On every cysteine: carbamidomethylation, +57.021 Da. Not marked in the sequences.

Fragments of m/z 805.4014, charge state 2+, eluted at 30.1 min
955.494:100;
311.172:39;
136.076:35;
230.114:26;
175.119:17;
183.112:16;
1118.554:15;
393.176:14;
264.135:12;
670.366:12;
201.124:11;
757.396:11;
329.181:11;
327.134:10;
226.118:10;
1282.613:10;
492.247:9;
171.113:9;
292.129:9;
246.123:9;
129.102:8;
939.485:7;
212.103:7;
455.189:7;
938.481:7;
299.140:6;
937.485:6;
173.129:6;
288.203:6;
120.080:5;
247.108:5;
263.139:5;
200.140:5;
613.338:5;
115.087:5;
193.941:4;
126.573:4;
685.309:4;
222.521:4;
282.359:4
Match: VTQYYPTSGPGGNLR - 0.99
Mods: none
Error: -0.9 ppm
Explained intensity: 82%
Measured neutral mass: 1608.788 Da
Fragment assignments: imm Y = 136.076, a2 = 173.129, y1 = 175.119, b2-H2O = 183.112, b2 = 201.124, int(GPG) = 212.103, int(TQ) = 230.114, int(QY-CO) = 264.135, y2 = 288.203, int(QY) = 292.129, int(YY-CO) = 299.140, b3-H2O = 311.172, int(YY) = 327.134, b3 = 329.181, int(TQY) = 393.176, int(QYY) = 455.189, b4 = 492.247, y6 = 613.338, y7 = 670.366, y8 = 757.396, y10-H2O = 937.485, y10-H2O isotope = 938.481, y10-H2O 2nd isotope = 939.485, y10 = 955.494, y11 = 1118.554

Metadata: Digested with trypsin. Fragmentation was done with HCD.